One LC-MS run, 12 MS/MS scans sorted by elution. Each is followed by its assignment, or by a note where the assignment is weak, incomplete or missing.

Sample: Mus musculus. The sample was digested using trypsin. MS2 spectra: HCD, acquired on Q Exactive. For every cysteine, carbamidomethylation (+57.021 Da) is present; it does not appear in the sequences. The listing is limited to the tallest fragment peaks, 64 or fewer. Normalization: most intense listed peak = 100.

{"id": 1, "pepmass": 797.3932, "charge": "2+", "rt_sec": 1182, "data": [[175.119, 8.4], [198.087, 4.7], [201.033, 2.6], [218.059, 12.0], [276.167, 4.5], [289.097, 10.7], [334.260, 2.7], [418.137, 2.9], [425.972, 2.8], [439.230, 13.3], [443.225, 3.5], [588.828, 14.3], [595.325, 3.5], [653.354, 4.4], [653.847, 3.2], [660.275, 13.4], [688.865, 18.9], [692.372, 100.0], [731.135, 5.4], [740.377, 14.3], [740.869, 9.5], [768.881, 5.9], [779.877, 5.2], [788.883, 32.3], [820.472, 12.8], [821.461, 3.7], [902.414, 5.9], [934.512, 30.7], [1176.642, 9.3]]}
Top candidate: GCAEK[+114.0429]NKPGVYTR, 90%; GCAEKNK[+114.0429]PGVYTR, 10%
Chemical formula: C66H108N22O22S | Matched intensity: 85% | From protein: Urokinase-type plasminogen activator (Plau, P06869) | Taxon: Mus musculus
Matched peaks for the leading candidate: 175.12 is y1, 276.17 is y2, 439.23 is y3, 595.33 is y5, 692.37 is y6, 820.47 is y7, 934.51 is y8, 1176.64 is y9, 588.83 is y9++, 653.35 is y10++, 688.87 is y11++, 768.88 is y12++, 218.06 is b2, 289.10 is b3, 418.14 is b4, 660.28 is b5, 902.41 is b7, 788.88 is p-NH3++, 443.23 is internal-AEK[+114.0429]

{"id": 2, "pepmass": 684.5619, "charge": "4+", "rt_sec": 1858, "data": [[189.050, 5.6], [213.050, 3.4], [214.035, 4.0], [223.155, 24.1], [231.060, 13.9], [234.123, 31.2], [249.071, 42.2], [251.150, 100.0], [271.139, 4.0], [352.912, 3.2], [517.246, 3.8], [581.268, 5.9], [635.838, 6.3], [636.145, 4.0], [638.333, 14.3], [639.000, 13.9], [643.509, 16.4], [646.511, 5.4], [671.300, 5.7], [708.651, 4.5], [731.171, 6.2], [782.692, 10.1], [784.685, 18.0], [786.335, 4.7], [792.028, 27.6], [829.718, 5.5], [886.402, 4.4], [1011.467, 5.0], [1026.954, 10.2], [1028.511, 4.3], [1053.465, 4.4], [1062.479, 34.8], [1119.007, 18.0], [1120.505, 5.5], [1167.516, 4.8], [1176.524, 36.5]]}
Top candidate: LHPESK[+114.0429]DDKHGSYENAVHSGALDD, 30%; LHPESKDDK[+114.0429]HGSYENAVHSGALDD, 25%; none of these, 45%
Matched peaks for the leading candidate: 249.07 is y2, 786.34 is y15++, 251.15 is b2, 1011.47 is b17++, 792.03 is b21+++, 829.72 is b22+++, 231.06 is y2-H2O, 223.16 is a2, 671.30 is internal-PESK[+114.0429]D

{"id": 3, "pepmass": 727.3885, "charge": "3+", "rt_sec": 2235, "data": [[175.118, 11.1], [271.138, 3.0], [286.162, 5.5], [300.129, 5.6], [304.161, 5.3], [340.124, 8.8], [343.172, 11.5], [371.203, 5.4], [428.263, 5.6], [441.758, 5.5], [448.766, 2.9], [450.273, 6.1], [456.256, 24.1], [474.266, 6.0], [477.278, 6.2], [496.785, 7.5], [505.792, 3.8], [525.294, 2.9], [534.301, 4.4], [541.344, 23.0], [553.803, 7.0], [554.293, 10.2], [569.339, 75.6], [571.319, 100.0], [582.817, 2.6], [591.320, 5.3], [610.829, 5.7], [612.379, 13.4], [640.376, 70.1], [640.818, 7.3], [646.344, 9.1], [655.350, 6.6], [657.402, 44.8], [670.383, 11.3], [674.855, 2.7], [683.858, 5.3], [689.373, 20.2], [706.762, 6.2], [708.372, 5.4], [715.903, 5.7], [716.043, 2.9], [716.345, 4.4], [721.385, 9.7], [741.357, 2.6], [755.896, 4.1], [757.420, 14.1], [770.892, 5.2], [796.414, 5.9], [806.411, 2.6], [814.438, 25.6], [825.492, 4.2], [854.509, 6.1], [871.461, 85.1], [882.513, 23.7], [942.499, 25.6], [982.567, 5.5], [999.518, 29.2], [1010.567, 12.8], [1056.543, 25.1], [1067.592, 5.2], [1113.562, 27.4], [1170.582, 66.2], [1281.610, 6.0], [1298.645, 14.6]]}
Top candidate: RGEIIAK[+114.0429]QGGGGAGGSVPGIER, 99%
Chemical formula: C90H154N32O31 | Matched intensity: 86% | From protein: Heterogeneous nuclear ribonucleoprotein M (Hnrnpm, Q9D0E1) | Taxon: Mus musculus
Matched peaks: 175.12 is y1, 304.16 is y2, 474.27 is y4, 571.32 is y5, 286.16 is y5++, 670.38 is y6, 757.42 is y7, 814.44 is y8, 871.46 is y9, 942.50 is y10, 999.52 is y11, 1056.54 is y12, 1113.56 is y13, 1170.58 is y14, 1298.65 is y15, 770.89 is y16++, 806.41 is y17++, 343.17 is b3, 456.26 is b4, 569.34 is b5, 640.38 is b6, 882.51 is b7, 441.76 is b7++, 1010.57 is b8, 505.79 is b8++, 1067.59 is b9, 534.30 is b9++, 591.32 is b11++, 655.35 is b13++, 683.86 is b14++, 554.29 is y5-NH3, 1281.61 is y15-NH3, 640.82 is y15-H2O++, 496.79 is b8-H2O++, 525.29 is b9-H2O++, 553.80 is b10-H2O++, 610.83 is b12-H2O++, 646.34 is b13-H2O++, 674.86 is b14-H2O++, 796.41 is b17-H2O++, 428.26 is a4, 541.34 is a5, 612.38 is a6, 721.39 is p-H2O+++, 300.13 is internal-QGGG, 371.20 is internal-K[+114.0429]Q

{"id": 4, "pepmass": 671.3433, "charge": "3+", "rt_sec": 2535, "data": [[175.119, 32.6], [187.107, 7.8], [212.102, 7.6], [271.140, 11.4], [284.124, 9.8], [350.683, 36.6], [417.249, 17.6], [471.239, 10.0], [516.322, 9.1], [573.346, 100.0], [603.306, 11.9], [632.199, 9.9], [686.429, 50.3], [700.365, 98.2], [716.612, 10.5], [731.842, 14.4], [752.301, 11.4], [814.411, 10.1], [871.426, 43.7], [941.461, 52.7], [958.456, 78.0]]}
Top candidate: LK[+114.0429]TSPNEGLSGNPADLER, 90%
Chemical formula: C83H138N26O32 | Matched intensity: 65% | From protein: Plasma membrane calcium-transporting ATPase 1 (Atp2b1, G5E829) | Taxon: Mus musculus
Matched peaks: 175.12 is y1, 417.25 is y3, 603.31 is y5, 700.37 is y6, 350.68 is y6++, 814.41 is y7, 871.43 is y8, 958.46 is y9, 941.46 is b8, 471.24 is b8++, 212.10 is internal-PN, 284.12 is internal-PAD

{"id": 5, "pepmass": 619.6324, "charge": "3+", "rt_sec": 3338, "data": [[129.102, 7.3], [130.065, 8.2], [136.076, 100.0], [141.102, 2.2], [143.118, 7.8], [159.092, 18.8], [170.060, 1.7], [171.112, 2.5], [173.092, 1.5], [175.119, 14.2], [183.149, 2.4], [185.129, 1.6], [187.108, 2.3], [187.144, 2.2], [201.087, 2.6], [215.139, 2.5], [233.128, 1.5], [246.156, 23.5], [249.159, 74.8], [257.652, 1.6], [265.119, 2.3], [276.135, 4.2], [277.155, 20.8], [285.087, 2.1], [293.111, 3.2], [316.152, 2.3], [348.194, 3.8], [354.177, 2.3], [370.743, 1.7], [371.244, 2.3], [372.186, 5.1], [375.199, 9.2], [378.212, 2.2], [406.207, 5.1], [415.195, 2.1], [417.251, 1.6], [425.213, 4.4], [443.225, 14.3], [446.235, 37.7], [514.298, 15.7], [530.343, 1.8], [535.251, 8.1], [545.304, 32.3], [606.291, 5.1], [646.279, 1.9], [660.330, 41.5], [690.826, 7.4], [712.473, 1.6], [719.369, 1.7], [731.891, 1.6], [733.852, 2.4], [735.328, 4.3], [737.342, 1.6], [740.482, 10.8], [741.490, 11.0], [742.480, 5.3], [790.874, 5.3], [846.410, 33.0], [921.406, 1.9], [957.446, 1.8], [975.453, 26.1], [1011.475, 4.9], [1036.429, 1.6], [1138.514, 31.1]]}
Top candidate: YLAEK[+114.0429]YEWDVAEAR, 99%
Chemical formula: C84H121N21O27 | Matched intensity: 84% | From protein: Elongation factor 2 (Eef2, P58252) | Taxon: Mus musculus
Matched peaks: 175.12 is y1, 246.16 is y2, 375.20 is y3, 446.24 is y4, 545.30 is y5, 660.33 is y6, 846.41 is y7, 975.45 is y8, 1138.51 is y9, 690.83 is y10++, 790.87 is y12++, 277.16 is b2, 348.19 is b3, 719.37 is b5, 1011.48 is b7, 415.20 is y7-NH3++, 957.45 is y8-H2O, 249.16 is a2, 143.12 is internal-VA-CO, 171.11 is internal-VA, 173.09 is internal-AE-CO, 185.13 is internal-LA, 201.09 is internal-AE, 265.12 is internal-YE-CO, 293.11 is internal-YE, 354.18 is internal-EK[+114.0429]-H2O, 372.19 is internal-EK[+114.0429], 378.21 is internal-K[+114.0429]Y-CO, 406.21 is internal-K[+114.0429]Y, 425.21 is internal-AEK[+114.0429]-H2O, 443.23 is internal-AEK[+114.0429], 535.25 is internal-EK[+114.0429]Y, 606.29 is internal-AEK[+114.0429]Y, 136.08 is immonium Y, 159.09 is immonium W

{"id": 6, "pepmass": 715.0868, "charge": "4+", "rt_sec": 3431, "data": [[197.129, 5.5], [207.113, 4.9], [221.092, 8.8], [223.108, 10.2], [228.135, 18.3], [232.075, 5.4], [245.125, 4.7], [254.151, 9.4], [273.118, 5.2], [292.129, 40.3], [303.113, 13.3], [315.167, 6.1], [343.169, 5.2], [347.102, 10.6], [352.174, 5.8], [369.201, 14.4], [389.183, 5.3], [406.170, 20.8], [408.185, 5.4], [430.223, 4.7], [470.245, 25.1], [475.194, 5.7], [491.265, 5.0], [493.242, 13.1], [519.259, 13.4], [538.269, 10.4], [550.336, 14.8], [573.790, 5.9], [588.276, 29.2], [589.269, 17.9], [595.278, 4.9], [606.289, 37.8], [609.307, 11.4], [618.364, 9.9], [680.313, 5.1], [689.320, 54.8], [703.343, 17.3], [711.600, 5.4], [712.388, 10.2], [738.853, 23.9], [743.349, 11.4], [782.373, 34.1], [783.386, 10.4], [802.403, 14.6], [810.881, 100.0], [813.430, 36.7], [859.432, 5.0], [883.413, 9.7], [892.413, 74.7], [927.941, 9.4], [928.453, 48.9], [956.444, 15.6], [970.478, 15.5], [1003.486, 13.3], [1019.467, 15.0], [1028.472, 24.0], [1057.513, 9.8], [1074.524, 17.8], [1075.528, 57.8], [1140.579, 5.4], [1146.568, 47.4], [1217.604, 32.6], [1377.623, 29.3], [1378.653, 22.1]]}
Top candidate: YQNLSPVGSGAYGSVCAAFDTK[+114.0429]TGHR, 99%
Chemical formula: C122H185N37O41S | Matched intensity: 85% | From protein: Mitogen-activated protein kinase 14 (Mapk14, P47811) | Taxon: Mus musculus
Matched peaks: 369.20 is y3, 470.25 is y4, 712.39 is y5, 813.43 is y6, 928.45 is y7, 1075.53 is y8, 538.27 is y8++, 1146.57 is y9, 573.79 is y9++, 1217.60 is y10, 609.31 is y10++, 1377.62 is y11, 689.32 is y11++, 738.85 is y12++, 782.37 is y13++, 810.88 is y14++, 892.41 is y15++, 595.28 is y15+++, 927.94 is y16++, 956.44 is y17++, 1028.47 is y19++, 292.13 is b2, 406.17 is b3, 519.26 is b4, 606.29 is b5, 703.34 is b6, 802.40 is b7, 859.43 is b8, 1003.49 is b10, 1074.52 is b11, 352.17 is y3-NH3, 680.31 is y11-H2O++, 883.41 is y15-H2O++, 1019.47 is y19-H2O++, 588.28 is b5-H2O, 589.27 is b5-NH3, 491.27 is a4, 197.13 is internal-PV, 221.09 is internal-YG, 228.14 is internal-NL, 232.08 is internal-CA, 254.15 is internal-PVG, 273.12 is internal-GSGA, 303.11 is internal-CAA, 315.17 is internal-NLS

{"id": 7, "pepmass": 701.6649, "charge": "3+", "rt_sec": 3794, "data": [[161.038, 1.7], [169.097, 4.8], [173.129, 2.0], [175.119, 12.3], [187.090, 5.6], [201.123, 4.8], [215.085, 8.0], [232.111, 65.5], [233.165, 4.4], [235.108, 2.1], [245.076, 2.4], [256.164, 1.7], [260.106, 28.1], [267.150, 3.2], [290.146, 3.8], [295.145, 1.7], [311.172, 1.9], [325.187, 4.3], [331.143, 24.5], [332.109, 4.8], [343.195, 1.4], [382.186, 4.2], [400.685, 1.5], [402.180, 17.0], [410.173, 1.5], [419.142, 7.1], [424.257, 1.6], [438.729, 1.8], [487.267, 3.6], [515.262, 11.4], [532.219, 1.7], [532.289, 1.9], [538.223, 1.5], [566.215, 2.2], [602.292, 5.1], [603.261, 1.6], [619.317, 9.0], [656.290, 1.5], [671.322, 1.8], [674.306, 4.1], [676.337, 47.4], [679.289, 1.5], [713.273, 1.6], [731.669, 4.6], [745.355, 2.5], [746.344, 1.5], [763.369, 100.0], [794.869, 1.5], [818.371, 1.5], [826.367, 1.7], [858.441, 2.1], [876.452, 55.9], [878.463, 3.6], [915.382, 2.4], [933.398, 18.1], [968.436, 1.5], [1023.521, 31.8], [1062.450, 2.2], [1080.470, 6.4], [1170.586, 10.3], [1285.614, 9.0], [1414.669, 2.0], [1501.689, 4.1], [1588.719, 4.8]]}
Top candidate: CVAALSSEDFFLSGSK[+114.0429]DR, 99%
Chemical formula: C89H139N25O32S | Matched intensity: 89% | From protein: WD repeat-containing protein 81 (Wdr81, Q5ND34) | Taxon: Mus musculus
Matched peaks: 175.12 is y1, 290.15 is y2, 532.29 is y3, 619.32 is y4, 676.34 is y5, 763.37 is y6, 382.19 is y6++, 876.45 is y7, 438.73 is y7++, 1023.52 is y8, 1170.59 is y9, 1285.61 is y10, 1414.67 is y11, 1501.69 is y12, 1588.72 is y13, 794.87 is y13++, 260.11 is b2, 331.14 is b3, 402.18 is b4, 515.26 is b5, 602.29 is b6, 818.37 is b8, 933.40 is b9, 1080.47 is b10, 745.36 is y6-H2O, 746.34 is y6-NH3, 858.44 is y7-H2O, 671.32 is b7-H2O, 915.38 is b9-H2O, 1062.45 is b10-H2O, 232.11 is a2, 487.27 is a5, 173.13 is internal-LS-CO, 201.12 is internal-LS, 245.08 is internal-ED, 256.16 is internal-AAL, 267.15 is internal-FF-CO, 295.15 is internal-FF, 332.11 is internal-SED, 343.20 is internal-AALS, 410.17 is internal-DFF, 419.14 is internal-SSED

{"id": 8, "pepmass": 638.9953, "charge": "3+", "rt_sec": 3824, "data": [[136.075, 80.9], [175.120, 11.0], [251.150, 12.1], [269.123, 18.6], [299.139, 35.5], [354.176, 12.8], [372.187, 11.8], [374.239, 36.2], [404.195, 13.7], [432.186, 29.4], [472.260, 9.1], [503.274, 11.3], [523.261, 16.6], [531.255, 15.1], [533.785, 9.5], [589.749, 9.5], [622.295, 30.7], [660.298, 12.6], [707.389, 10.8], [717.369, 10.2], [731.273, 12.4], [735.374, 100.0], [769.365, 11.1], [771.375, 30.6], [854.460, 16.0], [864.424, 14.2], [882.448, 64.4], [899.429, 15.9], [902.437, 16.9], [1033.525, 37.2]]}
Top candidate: LHGQEGLFPGNYVEK[+114.0429]I, 90%
Chemical formula: C87H131N23O26 | Matched intensity: 74% | From protein: Unconventional myosin-If (Myo1f, P70248) | Taxon: Mus musculus
Matched peaks: 374.24 is y2, 503.27 is y3, 1033.53 is y8, 251.15 is b2, 622.30 is b6, 735.37 is b7, 882.45 is b8, 771.38 is b14++, 717.37 is b7-H2O, 864.42 is b8-H2O, 269.12 is internal-PGN, 354.18 is internal-EK[+114.0429]-H2O, 372.19 is internal-EK[+114.0429], 432.19 is internal-PGNY, 531.26 is internal-PGNYV, 660.30 is internal-PGNYVE, 136.08 is immonium Y

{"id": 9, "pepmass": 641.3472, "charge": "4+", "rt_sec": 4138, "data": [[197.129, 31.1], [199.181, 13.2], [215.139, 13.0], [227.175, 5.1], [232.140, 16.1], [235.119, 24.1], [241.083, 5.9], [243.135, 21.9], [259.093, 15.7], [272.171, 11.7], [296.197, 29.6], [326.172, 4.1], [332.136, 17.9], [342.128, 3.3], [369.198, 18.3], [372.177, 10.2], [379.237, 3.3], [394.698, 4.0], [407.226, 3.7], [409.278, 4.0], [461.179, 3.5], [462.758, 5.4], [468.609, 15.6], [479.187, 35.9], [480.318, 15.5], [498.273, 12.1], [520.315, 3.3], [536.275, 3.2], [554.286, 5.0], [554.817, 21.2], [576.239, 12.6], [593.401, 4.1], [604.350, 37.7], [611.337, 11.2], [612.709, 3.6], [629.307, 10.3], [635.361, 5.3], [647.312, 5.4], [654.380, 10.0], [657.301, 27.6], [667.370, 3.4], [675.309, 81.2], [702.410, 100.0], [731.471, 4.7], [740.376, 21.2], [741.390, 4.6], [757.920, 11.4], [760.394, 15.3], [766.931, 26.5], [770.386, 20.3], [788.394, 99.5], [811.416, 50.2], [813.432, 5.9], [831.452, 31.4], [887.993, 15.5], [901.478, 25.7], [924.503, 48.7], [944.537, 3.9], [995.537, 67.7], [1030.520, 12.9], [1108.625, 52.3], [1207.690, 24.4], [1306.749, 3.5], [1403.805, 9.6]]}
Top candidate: HPDEPVLLEEPVVLALAEK[+114.0429]HGR, 99%
Chemical formula: C114H184N32O35 | Matched intensity: 94% | From protein: Aldo-keto reductase family 1 member A1 (Akr1a1, Q9JII6) | Taxon: Mus musculus
Matched peaks: 232.14 is y2, 369.20 is y3, 611.34 is y4, 740.38 is y5, 811.42 is y6, 924.50 is y7, 462.76 is y7++, 995.54 is y8, 498.27 is y8++, 1108.63 is y9, 554.82 is y9++, 1207.69 is y10, 604.35 is y10++, 1306.75 is y11, 1403.81 is y12, 702.41 is y12++, 468.61 is y12+++, 766.93 is y13++, 831.45 is y14++, 887.99 is y15++, 944.54 is y16++, 235.12 is b2, 479.19 is b4, 576.24 is b5, 675.31 is b6, 788.39 is b7, 394.70 is b7++, 901.48 is b8, 1030.52 is b9, 757.92 is y13-H2O++, 332.14 is b3-H2O, 461.18 is b4-H2O, 657.30 is b6-H2O, 770.39 is b7-H2O, 647.31 is a6, 760.39 is a7, 197.13 is internal-PV, 199.18 is internal-LL-CO, 215.14 is internal-LE-CO, 227.18 is internal-LL, 241.08 is internal-EE-H2O, 243.14 is internal-LE, 259.09 is internal-EE, 296.20 is internal-PVV, 326.17 is internal-EPV, 342.13 is internal-PDE, 372.18 is internal-LEE, 409.28 is internal-PVVL, 480.32 is internal-PVVLA, 593.40 is internal-PVVLAL

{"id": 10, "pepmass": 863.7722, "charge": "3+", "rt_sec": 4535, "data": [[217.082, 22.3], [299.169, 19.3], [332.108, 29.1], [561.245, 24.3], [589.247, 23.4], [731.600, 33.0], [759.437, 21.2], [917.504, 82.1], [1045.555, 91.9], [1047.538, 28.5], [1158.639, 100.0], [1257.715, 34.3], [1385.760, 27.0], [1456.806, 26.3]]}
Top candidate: TDDSGLTEQSVAQVLQSAK[+114.0429]EQIK, 90%
Chemical formula: C107H181N31O43 | Matched intensity: 85% | From protein: Coatomer subunit zeta-2 (Copz2, Q9JHH9) | Taxon: Mus musculus
Matched peaks: 759.44 is y5, 917.50 is y7, 1045.56 is y8, 1158.64 is y9, 1257.72 is y10, 1385.76 is y11, 1456.81 is y12, 217.08 is b2, 332.11 is b3, 589.25 is b6, 299.17 is internal-VAQ

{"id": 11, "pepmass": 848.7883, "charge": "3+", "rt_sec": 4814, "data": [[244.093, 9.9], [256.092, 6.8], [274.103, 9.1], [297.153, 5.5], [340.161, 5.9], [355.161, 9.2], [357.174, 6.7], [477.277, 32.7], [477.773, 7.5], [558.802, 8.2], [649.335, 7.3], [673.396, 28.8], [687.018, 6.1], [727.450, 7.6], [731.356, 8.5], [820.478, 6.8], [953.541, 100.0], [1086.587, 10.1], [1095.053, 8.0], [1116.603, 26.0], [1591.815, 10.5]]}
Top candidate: DGTVLCK[+114.0429]LINSLYPEGQAPVKK, 60%; none of these, 40%
Matched peaks: 727.45 is y7, 953.54 is y9, 477.28 is y9++, 1116.60 is y10, 558.80 is y10++, 1086.59 is y18++, 274.10 is b3, 1591.82 is b13, 256.09 is b3-H2O, 355.16 is b4-H2O, 649.34 is b11-H2O++, 297.15 is internal-QAP

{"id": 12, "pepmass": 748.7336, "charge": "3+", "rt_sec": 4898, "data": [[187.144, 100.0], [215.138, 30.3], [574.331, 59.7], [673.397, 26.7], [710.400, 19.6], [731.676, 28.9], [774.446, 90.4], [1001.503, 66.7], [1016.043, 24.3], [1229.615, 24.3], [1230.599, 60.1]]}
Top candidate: VLDFEHFLPMLQTVAK[+114.0429]NK, 85%; none of these, 15%
Chemical formula: C103H162N26O28S | Matched intensity: 46% | From protein: Myosin light polypeptide 6 (Myl6, Q60605) | Taxon: Mus musculus
Matched peaks: 574.33 is y4, 673.40 is y5, 774.45 is y6, 1001.50 is b8